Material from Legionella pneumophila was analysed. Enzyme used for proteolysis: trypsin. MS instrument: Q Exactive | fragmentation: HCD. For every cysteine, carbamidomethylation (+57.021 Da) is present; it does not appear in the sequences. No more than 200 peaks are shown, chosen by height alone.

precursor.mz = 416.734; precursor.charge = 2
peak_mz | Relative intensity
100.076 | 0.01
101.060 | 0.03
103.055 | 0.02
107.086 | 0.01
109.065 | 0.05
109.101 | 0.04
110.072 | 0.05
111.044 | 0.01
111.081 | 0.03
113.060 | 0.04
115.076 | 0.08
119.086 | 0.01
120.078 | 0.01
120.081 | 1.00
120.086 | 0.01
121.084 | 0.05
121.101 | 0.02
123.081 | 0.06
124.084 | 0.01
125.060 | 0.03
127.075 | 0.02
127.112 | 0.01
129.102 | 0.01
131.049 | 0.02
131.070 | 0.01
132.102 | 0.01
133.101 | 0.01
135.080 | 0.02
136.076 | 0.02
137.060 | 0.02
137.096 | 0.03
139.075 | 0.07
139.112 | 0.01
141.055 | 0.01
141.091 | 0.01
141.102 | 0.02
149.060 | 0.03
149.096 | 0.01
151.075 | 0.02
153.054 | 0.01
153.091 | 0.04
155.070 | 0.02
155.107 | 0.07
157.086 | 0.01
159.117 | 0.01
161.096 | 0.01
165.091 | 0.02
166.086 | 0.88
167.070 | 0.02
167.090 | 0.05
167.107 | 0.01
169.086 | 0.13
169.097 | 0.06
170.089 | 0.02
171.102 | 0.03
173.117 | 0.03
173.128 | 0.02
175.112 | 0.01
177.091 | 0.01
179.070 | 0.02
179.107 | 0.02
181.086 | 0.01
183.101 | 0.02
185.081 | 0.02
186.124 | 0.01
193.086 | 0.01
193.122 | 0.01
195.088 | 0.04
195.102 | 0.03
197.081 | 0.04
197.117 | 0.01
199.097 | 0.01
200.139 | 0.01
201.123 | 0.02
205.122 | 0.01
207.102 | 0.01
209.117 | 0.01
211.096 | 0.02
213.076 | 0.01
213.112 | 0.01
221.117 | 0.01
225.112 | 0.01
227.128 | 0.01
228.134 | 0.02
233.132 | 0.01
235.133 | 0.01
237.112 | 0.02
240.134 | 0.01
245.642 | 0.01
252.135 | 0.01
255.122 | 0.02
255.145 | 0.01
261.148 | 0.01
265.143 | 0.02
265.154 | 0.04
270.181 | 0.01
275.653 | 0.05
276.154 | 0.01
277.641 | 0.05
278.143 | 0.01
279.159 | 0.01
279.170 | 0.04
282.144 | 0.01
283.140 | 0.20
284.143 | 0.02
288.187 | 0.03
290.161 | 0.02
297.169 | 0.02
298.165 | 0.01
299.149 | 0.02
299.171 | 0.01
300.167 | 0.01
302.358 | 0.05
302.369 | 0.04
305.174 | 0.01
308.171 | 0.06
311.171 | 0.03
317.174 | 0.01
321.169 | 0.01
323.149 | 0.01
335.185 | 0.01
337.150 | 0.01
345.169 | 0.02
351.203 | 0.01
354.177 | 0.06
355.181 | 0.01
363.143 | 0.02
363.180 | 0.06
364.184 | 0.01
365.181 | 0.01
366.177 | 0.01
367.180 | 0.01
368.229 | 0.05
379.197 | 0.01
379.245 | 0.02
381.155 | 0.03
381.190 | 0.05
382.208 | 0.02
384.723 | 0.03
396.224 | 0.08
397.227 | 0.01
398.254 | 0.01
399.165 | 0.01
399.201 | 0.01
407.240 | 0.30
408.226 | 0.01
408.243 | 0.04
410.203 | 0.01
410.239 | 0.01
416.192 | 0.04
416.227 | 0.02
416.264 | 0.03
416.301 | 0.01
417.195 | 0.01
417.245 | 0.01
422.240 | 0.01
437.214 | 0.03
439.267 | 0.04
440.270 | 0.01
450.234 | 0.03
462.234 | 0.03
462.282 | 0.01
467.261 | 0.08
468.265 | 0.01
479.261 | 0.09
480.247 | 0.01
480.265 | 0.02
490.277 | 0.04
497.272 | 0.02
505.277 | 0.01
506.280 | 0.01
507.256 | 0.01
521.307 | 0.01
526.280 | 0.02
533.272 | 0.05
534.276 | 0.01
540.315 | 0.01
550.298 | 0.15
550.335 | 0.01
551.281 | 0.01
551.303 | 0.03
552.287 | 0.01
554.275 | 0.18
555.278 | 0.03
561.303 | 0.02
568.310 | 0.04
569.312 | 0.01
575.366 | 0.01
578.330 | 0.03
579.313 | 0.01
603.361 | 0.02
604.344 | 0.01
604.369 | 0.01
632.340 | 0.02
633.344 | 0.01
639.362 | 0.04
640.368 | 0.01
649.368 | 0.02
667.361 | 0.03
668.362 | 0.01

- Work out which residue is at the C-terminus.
  Phenylalanine, F.

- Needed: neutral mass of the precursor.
  M = (m/z − 1.00728) × 2 = 831.453 Da.

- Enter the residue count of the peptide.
  The peptide has 8 residues.

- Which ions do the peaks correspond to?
  y1+ = 166.086, y2+ = 265.154, b2+ = 169.097, b3+ = 240.134, b4+ = 354.177, b5+ = 467.261, b6+ = 568.310, b4-NH3+ = 337.150, b5-NH3+ = 450.234, b6-H2O+ = 550.298, b6-NH3+ = 551.281, b7-H2O+ = 649.368, a2+ = 141.102, a5+ = 439.267, a6+ = 540.315, int(TV-CO) = 173.128, int(NL-CO) = 200.139, int(TV) = 201.123, int(NL) = 228.134, int(PAN) = 283.140, int(ANL) = 299.171, int(PANL) = 396.224, int(PANLT) = 497.272, Imm-F = 120.081, Imm-F iso1 = 121.084, y1+ iso1 = 167.090, int(PAN) iso1 = 284.143, b4+ iso1 = 355.181, int(PANL) iso1 = 397.227, a5+ iso1 = 440.270, b5+ iso1 = 468.265, b6-H2O+ iso1 = 551.303, b6-NH3+ iso1 = 552.287, b6+ iso1 = 569.312

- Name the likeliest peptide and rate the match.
  1) APANLTVF 90%

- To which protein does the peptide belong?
  Cytochrome bd-I ubiquinol oxidase subunit CydA (I8Y58_001763, A0AAN5KRN5), residues 268 to 275 (shared; other genes: 3).